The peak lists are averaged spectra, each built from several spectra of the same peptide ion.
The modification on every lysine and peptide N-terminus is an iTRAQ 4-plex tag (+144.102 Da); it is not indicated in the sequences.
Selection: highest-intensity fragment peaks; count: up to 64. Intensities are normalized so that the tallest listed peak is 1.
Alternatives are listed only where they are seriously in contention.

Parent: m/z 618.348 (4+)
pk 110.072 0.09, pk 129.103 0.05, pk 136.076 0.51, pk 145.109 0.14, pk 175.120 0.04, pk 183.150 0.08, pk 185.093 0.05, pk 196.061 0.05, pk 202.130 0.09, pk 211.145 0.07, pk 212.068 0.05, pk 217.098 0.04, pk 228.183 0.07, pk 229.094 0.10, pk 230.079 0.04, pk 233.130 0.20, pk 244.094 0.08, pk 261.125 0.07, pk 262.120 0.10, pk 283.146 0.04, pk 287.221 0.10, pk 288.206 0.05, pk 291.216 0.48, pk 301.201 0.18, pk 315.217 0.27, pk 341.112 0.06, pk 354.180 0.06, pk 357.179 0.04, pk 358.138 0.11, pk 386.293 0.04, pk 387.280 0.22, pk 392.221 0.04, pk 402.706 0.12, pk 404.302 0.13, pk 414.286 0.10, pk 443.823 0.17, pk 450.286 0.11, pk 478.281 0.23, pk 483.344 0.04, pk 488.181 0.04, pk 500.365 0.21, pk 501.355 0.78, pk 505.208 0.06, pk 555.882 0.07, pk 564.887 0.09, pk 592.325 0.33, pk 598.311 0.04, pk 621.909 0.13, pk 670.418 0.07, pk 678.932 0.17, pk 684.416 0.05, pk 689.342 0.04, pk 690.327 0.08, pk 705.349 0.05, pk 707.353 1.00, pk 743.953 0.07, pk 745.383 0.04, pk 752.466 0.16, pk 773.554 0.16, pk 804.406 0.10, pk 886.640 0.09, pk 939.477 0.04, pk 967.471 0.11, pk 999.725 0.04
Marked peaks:
y1 +K 291.22
y2 +L 404.30
y3 +P 501.36
y4 +K 773.55
y4(2+) 387.28
y5 +I 886.64
y5(2+) 443.82
y6 +I 999.73
y6(2+) 500.37
y7(2+) +E 564.89
y8(2+) +N 621.91
y9(2+) +N 678.93
y10(2+) +F 752.47
b1 +G 202.13
b2 +L 315.22
b3 +Y 478.28
b4 +N 592.33
b5 +D 707.35
b6 +P 804.41
b7 +Y 967.47
y2-H2O 386.29
y3-H2O 483.34
y7-H2O(2+) 555.88
y9-NH3(2+) 670.42
y10-NH3(2+) 743.95
b5-H2O 689.34
b5-NH3 690.33
a2 287.22
a3 450.29
a7 939.48
internal PL-CO 183.15
internal PL 211.15
internal NN 229.09
internal ND 230.08
internal PY-CO 233.13
internal NE 244.09
internal PY 261.13
internal FN 262.12
internal NEI 357.18
internal NNE 358.14
internal FNNE 505.21
imm. Y 136.08
intact tag 145.11
Sequence: GLYNDPYFNNEIIKPLK (confidence 99%)
PTMs: only the fixed ones
Chemical formula: C108[13C]9H180N25[15N]3O30
Explained intensity: 85%
Cleavages seen: 16 of 16

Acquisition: Species: Plasmodium falciparum. Fragmentation mode: HCD.